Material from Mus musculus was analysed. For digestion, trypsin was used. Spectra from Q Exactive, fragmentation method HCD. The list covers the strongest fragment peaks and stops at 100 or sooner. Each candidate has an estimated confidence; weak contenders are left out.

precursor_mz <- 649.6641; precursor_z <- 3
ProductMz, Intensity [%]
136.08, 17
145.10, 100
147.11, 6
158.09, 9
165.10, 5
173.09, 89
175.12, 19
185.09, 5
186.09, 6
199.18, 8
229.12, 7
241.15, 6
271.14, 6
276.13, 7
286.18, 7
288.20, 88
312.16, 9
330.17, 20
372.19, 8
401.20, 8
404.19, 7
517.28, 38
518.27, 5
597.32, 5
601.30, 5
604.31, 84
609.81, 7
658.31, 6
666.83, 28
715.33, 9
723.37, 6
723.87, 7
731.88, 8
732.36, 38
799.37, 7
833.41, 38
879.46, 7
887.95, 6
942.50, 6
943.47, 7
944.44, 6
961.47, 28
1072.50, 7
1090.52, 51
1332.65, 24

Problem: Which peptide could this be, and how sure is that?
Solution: TALDTIK(gg)EQTQSGGDLR [almost certain, 99%]

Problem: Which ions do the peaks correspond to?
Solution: 145.10 = a2 | 158.09 = y1-NH3 | 173.09 = b2 | 175.12 = y1 | 229.12 = internal-LD | 286.18 = b3 | 288.20 = y2 | 312.16 = internal-LDT-H2O | 330.17 = internal-LDT | 372.19 = internal-K(gg)E | 401.20 = b4 | 517.28 = y5 | 597.32 = b6-H2O | 601.30 = internal-K(gg)EQT | 604.31 = y6 | 658.31 = y11-NH3^2+ | 666.83 = y11^2+ | 715.33 = y7-NH3 | 723.37 = y12^2+ | 723.87 = y12^2+ isotope | 732.36 = y7 | 833.41 = y8 | 887.95 = y15^2+ | 943.47 = y9-H2O | 944.44 = y9-NH3 | 961.47 = y9 | 1072.50 = y10-H2O | 1090.52 = y10 | 1332.65 = y11